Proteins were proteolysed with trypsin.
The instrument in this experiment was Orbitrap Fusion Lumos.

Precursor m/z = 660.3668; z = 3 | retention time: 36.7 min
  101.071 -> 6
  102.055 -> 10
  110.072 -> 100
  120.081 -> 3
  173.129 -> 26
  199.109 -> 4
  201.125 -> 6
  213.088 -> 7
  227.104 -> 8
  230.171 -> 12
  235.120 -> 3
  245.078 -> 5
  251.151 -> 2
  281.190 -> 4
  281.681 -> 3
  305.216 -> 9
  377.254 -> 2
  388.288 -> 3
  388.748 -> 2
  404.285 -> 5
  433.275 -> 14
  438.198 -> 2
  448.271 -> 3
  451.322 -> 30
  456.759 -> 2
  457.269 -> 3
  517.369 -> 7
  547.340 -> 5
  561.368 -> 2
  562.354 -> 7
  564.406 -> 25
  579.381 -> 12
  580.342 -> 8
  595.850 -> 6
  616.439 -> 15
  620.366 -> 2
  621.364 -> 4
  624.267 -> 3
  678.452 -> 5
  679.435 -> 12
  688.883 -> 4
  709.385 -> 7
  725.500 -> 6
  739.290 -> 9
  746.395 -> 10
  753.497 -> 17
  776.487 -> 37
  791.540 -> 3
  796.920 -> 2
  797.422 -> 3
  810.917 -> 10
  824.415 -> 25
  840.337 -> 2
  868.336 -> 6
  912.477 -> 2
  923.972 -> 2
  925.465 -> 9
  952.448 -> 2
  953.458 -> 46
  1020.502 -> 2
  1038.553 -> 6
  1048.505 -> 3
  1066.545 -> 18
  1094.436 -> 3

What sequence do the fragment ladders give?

Precursor at m/z 660.3668 and 3+, hence neutral mass 1978.079 Da.

y series, reading in from the C-terminus, initial value water plus a proton (19.018):
y1 451.322: +432.304 = K(+304.21)
y2 564.406: +113.084 = L/I
y3 679.435: +115.029 = D
y4 776.487: +97.052 = P
Subtract the last y ion from the whole peptide (MH+): 1202.60 = a gap that this step does not resolve

b fragments, read from the N-terminus, starting with one proton (1.007):
b1 433.275: +432.268 = Q with the terminal +304.21
b2 580.342: +147.067 = F
b3 709.385: +129.043 = E
b4 824.415: +115.030 = D
b5 953.458: +129.043 = E
b6 1066.545: +113.087 = L/I

Joining the ladders at b 1066.545 and y 776.487: 137.06 = H

With a calculated mass of 1978.066 Da, [+304.2071]-QFEDELHPDLK[+304.2071] is the matched peptide. Caveat: nothing in these steps tells L from I.

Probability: 0.99
Identified fragments:
mz,ion
101.071,immonium Q
102.055,immonium E
110.072,immonium H
120.081,immonium F
213.088,int. PD
235.120,int. HP
245.078,int. ED
251.151,int. LH
305.216,intact tag
388.748,y4^2
433.275,b1
448.271,y5-H2O^2
451.322,y1
564.406,y2
580.342,b2
679.435,y3
709.385,b3
776.487,y4
824.415,b4
925.465,a5
953.458,b5
1038.553,a6
1066.545,b6